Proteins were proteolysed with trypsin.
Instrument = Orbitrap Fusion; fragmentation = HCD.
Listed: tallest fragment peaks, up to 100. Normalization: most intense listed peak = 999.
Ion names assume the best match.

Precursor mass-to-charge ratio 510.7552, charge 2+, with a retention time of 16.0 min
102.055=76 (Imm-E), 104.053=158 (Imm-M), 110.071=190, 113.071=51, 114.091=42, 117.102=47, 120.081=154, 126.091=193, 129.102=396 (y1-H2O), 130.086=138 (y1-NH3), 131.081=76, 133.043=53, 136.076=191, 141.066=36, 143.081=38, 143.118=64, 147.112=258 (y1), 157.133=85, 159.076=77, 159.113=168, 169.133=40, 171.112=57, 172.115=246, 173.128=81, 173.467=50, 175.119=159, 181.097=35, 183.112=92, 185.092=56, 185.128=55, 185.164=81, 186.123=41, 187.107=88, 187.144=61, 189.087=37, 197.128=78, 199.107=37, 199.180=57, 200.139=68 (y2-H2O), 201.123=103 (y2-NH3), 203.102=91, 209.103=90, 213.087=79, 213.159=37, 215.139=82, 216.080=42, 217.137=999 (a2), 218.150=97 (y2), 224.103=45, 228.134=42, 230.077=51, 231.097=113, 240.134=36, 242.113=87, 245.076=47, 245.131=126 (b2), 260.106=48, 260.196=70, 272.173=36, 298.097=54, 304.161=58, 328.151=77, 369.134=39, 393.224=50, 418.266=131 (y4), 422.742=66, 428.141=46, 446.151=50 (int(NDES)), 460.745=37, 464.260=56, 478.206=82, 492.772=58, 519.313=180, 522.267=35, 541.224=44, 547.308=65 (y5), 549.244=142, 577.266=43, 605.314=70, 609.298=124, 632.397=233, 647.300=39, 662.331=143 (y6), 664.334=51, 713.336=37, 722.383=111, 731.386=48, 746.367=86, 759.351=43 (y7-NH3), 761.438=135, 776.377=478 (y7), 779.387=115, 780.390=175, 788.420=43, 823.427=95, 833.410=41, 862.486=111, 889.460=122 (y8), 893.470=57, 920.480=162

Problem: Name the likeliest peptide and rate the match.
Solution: MINDESIAK (secure, 99%)

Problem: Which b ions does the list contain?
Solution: b2.

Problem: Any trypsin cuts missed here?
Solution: Missed sites: 0.

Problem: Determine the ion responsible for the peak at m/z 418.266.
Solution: The ion y4 accounts for m/z 418.266: the last 4 residues (SIAK), charge 1+.

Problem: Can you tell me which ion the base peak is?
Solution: That's a2 at m/z 217.137, in other words the first 2 residues (MI), charge 1+, minus CO.